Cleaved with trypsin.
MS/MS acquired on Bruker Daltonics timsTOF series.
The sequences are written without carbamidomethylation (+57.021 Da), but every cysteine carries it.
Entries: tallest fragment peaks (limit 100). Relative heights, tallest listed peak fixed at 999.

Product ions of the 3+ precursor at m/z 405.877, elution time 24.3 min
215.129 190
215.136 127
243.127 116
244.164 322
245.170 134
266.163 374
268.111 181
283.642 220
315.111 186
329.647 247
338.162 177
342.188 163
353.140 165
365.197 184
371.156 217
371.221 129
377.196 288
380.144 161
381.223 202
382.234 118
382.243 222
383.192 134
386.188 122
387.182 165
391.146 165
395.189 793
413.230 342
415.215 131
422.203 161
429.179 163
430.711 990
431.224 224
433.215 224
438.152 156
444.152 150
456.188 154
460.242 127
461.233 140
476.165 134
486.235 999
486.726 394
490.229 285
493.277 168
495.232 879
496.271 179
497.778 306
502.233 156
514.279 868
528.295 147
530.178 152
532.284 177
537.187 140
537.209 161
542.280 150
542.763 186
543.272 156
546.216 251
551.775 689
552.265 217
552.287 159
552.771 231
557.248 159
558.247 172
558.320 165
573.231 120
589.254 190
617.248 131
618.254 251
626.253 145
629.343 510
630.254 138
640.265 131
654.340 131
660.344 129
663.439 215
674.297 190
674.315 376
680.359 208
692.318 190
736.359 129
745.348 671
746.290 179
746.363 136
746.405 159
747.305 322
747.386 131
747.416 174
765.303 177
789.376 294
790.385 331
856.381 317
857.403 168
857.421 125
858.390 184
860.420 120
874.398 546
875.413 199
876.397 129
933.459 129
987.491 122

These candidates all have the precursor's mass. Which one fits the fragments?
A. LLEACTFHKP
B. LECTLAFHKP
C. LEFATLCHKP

(A)
Matched b and y ions per candidate: 11 for A, 5 for B and 6 for C.

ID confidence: very strong
Explained peaks: 244.164 y2, 381.223 y3, 528.295 y4, 629.343 y5, 789.376 y6, 395.189 y6²⁺, 860.420 y7, 430.711 y7²⁺, 495.232 y8²⁺, 551.775 y9²⁺, 486.726 b8²⁺, 386.188 y6-H2O²⁺, 542.763 y9-H2O²⁺, 413.230 internal FHK, 514.279 internal TFHK, 546.216 internal CTFH